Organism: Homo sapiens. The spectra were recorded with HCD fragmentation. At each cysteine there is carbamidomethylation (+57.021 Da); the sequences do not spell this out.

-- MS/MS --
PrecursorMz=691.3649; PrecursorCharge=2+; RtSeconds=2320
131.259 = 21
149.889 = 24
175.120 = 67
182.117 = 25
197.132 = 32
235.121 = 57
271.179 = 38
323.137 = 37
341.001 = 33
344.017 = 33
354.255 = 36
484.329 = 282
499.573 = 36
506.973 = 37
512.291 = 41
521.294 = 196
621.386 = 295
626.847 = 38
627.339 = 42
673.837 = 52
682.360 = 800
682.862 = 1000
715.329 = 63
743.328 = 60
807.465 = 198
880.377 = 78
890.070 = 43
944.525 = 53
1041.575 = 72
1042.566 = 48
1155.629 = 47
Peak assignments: p-NH3++ (682.862), p-H2O++ (682.360), y5 (621.386), y4 (484.329), y6 (807.465), y8++ (521.294), b7-H2O (880.377), y8 (1041.575), y1 (175.120), b6-H2O (743.328), internal-PH (235.121), y7 (944.525), y9 (1155.629), y10++ (626.847), y2-NH3 (271.179), b3-H2O (323.137), internal-PV (197.132)
Top candidate: EPNPHWHPVLR (confidence 0.99)
Modified residues: none; Formula: C64H92N20O15; Cleavages seen: 8 of 10; Protein's organism: Homo sapiens; Precursor neutral mass: 1380.715 Da; Stretches of unproven order: P8-L10